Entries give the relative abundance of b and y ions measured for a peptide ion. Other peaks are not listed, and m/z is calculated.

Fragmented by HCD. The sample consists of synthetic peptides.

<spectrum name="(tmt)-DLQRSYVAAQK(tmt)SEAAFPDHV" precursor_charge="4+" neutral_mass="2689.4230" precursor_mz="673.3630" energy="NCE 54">
<m_z>345.1971 255.1452 458.2812 586.3398 581.8245 371.7241 546.3060 496.7718 617.3431 415.2401 681.3724 370.1721 645.6948 602.6807 1361.7374 118.0863 467.2249 742.4409 1162.6418</m_z>
<ab>100.00 47.00 33.01 23.00 16.00 14.00 13.00 12.00 9.00 8.00 7.00 5.00 5.00 4.00 4.00 3.00 3.00 3.00 2.00</ab>
<label>"b1" "y2" "b2" "b3" "b8++" "b4++" "b7++" "b6++" "b9++" "b5++" "b10++" "y3" "b13+++" "b12+++" "b10" "y1" "y4" "b4" "b8"</label>
</spectrum>

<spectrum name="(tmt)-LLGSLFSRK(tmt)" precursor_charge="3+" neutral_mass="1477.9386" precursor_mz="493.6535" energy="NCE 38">
<m_z>600.3918 568.8531 376.2757 713.4759 343.2543 512.3110 513.3598 552.3423 456.3383 310.2081 860.5443 1023.6149 966.5934 383.7423 1136.6989 266.6920 440.2843 766.4773 947.5764 483.8003 619.4089</m_z>
<ab>100.00 81.01 64.99 54.00 38.99 28.00 27.00 21.00 17.00 10.00 10.00 10.00 7.00 6.00 6.00 5.00 5.00 5.00 5.00 4.00 4.00</ab>
<label>"b4" "y8++" "y1" "b5" "b1" "y7++" "b3" "b8++" "b2" "y3++" "b6" "y7" "y6" "y4++" "y8" "y2++" "y5++" "y4" "b7" "y6++" "y3"</label>
</spectrum>

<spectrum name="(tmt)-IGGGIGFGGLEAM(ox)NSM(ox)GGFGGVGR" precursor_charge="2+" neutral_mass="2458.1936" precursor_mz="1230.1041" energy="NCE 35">
<m_z>343.2543 514.3187 627.4027 1187.6622 684.4242 831.4926 1258.6993 400.2757 1058.6196 706.3631 945.5355 888.5141 457.2972 445.2518 175.1190 232.1404 649.3416 388.2303 973.4484 592.3202 1405.7347 1054.4735 853.3985 940.4305 331.2088 1272.5460 1519.7776 1606.8097 1753.8451 1628.7156</m_z>
<ab>100.00 83.01 81.01 79.00 60.99 54.98 48.00 46.00 46.00 45.00 38.99 35.01 31.01 28.00 22.00 22.00 18.99 16.00 11.00 10.00 9.00 8.00 7.00 7.00 6.00 5.00 4.00 4.00 4.00 3.00</ab>
<label>"b1" "b4" "b5" "b11" "b6" "b7" "b12" "b2" "b10" "y8" "b9" "b8" "b3" "y5" "y1" "y2" "y7" "y4" "y20++" "y6" "b13" "y11" "y9" "y10" "y3" "y13" "b14" "b15" "b16" "y17"</label>
</spectrum>

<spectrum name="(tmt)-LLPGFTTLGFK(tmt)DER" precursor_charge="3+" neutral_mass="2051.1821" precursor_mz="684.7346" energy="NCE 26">
<m_z>875.0212 304.1616 798.9328 456.3383 939.5425 855.4749 343.2543 175.1190 547.3138 817.5078 980.5363 490.7718 757.4810 959.5764</m_z>
<ab>100.00 54.98 23.00 12.00 10.00 9.00 6.00 5.00 2.00 2.00 2.00 1.00 1.00 1.00</ab>
<label>"b12++" "y2" "y12++" "b2" "b13++" "y13++" "b1" "y1" "y7++" "b11++" "y6" "y6++" "b5" "b7"</label>
</spectrum>

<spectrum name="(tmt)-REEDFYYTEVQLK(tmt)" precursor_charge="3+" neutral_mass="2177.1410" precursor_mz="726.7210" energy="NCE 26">
<m_z>731.8380 617.4184 781.3723 489.3598 376.2757 380.1954 616.7929 716.4868 667.3167 535.2612 901.9435 946.5771 1069.5151 1462.6688 845.5294 1419.7721 636.8555 759.3834 1109.6404 1232.5785 358.7470 453.7296</m_z>
<ab>100.00 68.02 60.99 58.01 54.00 37.99 31.01 30.00 22.00 17.00 17.00 14.00 14.00 11.00 10.00 10.00 9.00 9.00 7.00 7.00 5.00 5.00</ab>
<label>"b9++" "y3" "b10++" "y2" "y1" "b4++" "b7++" "y4" "b8++" "b6++" "b12++" "y6" "b6" "b9" "y5" "y9" "y8++" "b4" "y7" "b7" "y4++" "b5++"</label>
</spectrum>

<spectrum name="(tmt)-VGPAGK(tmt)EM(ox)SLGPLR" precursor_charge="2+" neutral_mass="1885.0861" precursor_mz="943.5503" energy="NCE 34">
<m_z>329.2386 386.2601 175.1190 779.4346 442.2773 555.3613 1097.6719 554.3500 642.3933 968.6293 385.2558 750.9240 1557.8621 751.4261 789.4287 611.3714 856.4945 483.3128 666.8790 1332.7507 549.3396</m_z>
<ab>100.00 54.00 50.00 26.00 25.00 22.00 18.99 17.00 17.00 15.00 12.00 12.00 10.00 9.00 6.00 5.00 5.00 4.00 4.00 4.00 3.00</ab>
<label>"b1" "b2" "y1" "y13++" "y4" "y5" "b7" "b4" "y6" "b6" "y3" "y12++" "y13" "b11++" "y7" "b5" "b13++" "b3" "y10++" "y10" "b7++"</label>
</spectrum>

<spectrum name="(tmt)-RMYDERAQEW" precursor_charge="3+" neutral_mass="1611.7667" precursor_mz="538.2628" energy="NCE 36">
<m_z>398.2047 818.3792 576.2951 205.0972 795.4021 704.8456 193.6393 640.3244 462.7260 689.3365 933.4061 540.7766 924.4446 1096.4694 386.2713 1227.5099 680.3751 259.1595 334.1397</m_z>
<ab>100.00 62.01 56.98 37.99 32.01 23.00 22.00 21.00 18.99 17.00 12.00 11.00 10.00 8.00 7.00 7.00 5.00 4.00 4.00</ab>
<label>"b4++" "y6" "b7++" "y1" "b4" "b9++" "b1++" "b8++" "b5++" "y5" "y7" "b6++" "b5" "y8" "b1" "y9" "b3" "b2++" "y2"</label>
</spectrum>

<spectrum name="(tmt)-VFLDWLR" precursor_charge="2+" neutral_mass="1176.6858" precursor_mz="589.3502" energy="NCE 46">
<m_z>704.4180 175.1190 474.2823 329.2386 476.3070 589.3911 288.2030 849.4617 702.3933 890.4974</m_z>
<ab>100.00 95.02 75.00 47.00 42.99 16.00 11.00 10.00 4.00 3.00</ab>
<label>"b4" "y1" "y3" "b1" "b2" "b3" "y2" "y6" "y5" "b5"</label>
</spectrum>

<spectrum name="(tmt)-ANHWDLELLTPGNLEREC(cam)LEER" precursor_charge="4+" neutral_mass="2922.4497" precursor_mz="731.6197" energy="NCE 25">
<m_z>548.2747 751.3568 604.8167 801.8807 858.4227 427.2113 914.9647 483.7534 979.4860 552.3091 661.3588 1093.5415 369.6979 711.8826 1036.0281 304.1616 1095.5421 175.1190 276.6582 501.2403 853.4154 415.2502 534.9229 966.4995 1186.5812 791.3899</m_z>
<ab>100.00 77.98 77.00 75.00 68.99 62.01 49.00 35.01 35.01 31.01 31.01 27.00 23.00 20.00 18.99 10.00 9.00 5.00 5.00 5.00 4.00 3.00 3.00 2.00 2.00 1.00</ab>
<label>"b7++" "y12++" "b8++" "y13++" "y14++" "b5++" "y15++" "b6++" "y16++" "b3" "b9++" "y18++" "b4++" "b10++" "y17++" "y2" "b7" "y1" "b3++" "y12+++" "b5" "b2" "y13+++" "b6" "y19++" "y19+++"</label>
</spectrum>

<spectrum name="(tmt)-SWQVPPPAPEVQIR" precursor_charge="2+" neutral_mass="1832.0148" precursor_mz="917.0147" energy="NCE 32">
<m_z>1103.6207 631.3401 730.4086 1006.5680 503.2816 317.2022 1202.6892 515.3300 909.5153 175.1190 503.7876 552.3140 741.4254 1330.7478 827.4613 1516.8270 1092.6040</m_z>
<ab>100.00 62.01 58.98 13.00 10.00 9.00 8.00 6.00 5.00 4.00 4.00 4.00 4.00 4.00 3.00 3.00 2.00</ab>
<label>"y10" "b3" "b4" "y9" "b2" "b1" "y11" "y4" "y8" "y1" "y9++" "y10++" "y6" "y12" "b5" "y13" "b8"</label>
</spectrum>

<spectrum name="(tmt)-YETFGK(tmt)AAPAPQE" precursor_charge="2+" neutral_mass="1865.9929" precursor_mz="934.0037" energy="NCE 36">
<m_z>373.1718 663.8765 747.9215 628.3580 592.8394 522.2761 712.4030 393.2336 623.3238 1184.6716 541.2617 276.1190 827.4137 1255.7087 1326.7458 770.3922 860.4772 444.2089 612.2988 148.0604</m_z>
<ab>100.00 85.01 49.00 42.99 27.00 25.00 18.01 16.00 15.00 14.00 13.00 12.00 10.00 10.00 10.00 9.00 8.00 7.00 4.00 3.00</ab>
<label>"y3" "b8++" "b10++" "b7++" "b6++" "b2" "b9++" "b1" "b3" "b6" "y5" "y2" "b5" "b7" "b8" "b4" "b12++" "y4" "y6" "y1"</label>
</spectrum>

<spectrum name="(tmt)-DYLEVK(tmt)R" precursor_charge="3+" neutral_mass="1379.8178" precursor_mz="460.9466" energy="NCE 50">
<m_z>345.1971 175.1190 508.2605 621.3445 750.3871 316.2263 437.2896 518.8213 849.4556</m_z>
<ab>100.00 52.98 50.98 18.01 14.00 3.00 1.00 1.00 1.00</ab>
<label>"b1" "y1" "b2" "b3" "b4" "y3++" "y5++" "y6++" "b5"</label>
</spectrum>

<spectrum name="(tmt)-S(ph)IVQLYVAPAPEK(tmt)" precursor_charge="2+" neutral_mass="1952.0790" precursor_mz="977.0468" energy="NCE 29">
<m_z>770.4610 602.3711 841.4981 1103.6299 376.2757 940.5665 609.3210 397.1686 737.3796 850.4637 1112.5955 1183.6326 1013.5270 1216.7139 1344.7725 673.4082 1443.8409 510.2526 1351.7224 1556.9249 505.3183</m_z>
<ab>100.00 62.01 58.01 26.00 24.00 23.00 21.00 18.99 18.99 18.01 17.00 17.00 15.00 10.00 7.00 6.00 5.00 3.00 3.00 2.00 1.00</ab>
<label>"y5" "y3" "y6" "y8" "y1" "y7" "b3" "b1" "b4" "b5" "b7" "b8" "b6" "y9" "y10" "y4" "y11" "b2" "b10" "y12" "y2"</label>
</spectrum>

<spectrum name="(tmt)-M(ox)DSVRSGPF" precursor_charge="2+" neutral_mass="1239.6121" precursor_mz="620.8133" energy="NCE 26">
<m_z>749.3940 492.2325 263.1390 417.7207 864.4210 377.2056 320.1605 678.3330 662.3621 407.1925 489.7474 563.2936 461.2367 538.2738</m_z>
<ab>100.00 58.01 50.98 25.00 24.00 13.00 12.00 12.00 11.00 9.00 7.00 7.00 6.00 5.00</ab>
<label>"y7" "b2" "y2" "b5++" "y8" "b1" "y3" "b4" "y6" "y4" "b7++" "y5" "b6++" "b8++"</label>
</spectrum>